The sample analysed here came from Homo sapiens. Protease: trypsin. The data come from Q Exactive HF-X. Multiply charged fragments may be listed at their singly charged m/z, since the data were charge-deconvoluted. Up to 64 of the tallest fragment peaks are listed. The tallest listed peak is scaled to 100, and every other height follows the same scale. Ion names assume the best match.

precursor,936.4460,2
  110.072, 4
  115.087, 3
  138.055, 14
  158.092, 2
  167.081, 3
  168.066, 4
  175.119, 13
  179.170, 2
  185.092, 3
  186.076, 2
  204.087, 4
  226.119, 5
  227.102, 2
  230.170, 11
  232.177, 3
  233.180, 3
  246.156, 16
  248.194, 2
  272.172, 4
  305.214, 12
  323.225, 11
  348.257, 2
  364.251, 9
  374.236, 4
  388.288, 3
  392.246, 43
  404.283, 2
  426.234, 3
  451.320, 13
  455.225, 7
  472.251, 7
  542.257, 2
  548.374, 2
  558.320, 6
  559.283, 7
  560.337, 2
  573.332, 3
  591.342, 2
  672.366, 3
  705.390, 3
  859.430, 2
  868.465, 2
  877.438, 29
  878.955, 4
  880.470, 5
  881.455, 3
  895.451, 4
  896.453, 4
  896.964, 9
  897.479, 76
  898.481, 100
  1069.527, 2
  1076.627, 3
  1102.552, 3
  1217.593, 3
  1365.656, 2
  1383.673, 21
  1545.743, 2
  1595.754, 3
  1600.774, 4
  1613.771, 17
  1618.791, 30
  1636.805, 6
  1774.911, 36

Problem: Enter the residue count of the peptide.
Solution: A total of 14 residues.

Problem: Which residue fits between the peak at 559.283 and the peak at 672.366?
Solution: Taking the difference yields 113.083, in agreement with leucine or isoleucine (L/I), residue mass 113.084.

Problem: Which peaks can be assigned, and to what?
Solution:
897.479 → y8+
392.246 → b1+
877.438 → b6-H3PO4+
246.156 → y2+
175.119 → y1+
305.214 → cleaved tag
364.251 → a1+
472.251 → y4+
559.283 → y5+
455.225 → y4-NH3+
558.320 → b3-H3PO4+
426.234 → int PQLS
705.390 → b4-H3PO4+
672.366 → y6+
1102.552 → b8-H3PO4+
542.257 → y5-NH3+
1069.527 → y10+
158.092 → y1-NH3+

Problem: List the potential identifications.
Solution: [TMTpro]-SPS[Phospho]FGDPQLSPEAR (0.95) / [TMTpro]-S[Phospho]PSFGDPQLSPEAR (0.05)
The site of the modification is ambiguous.

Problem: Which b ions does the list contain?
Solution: b1.

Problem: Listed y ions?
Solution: y1, y2, y4, y5, y6, y8 and y10.

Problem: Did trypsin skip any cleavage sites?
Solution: Zero.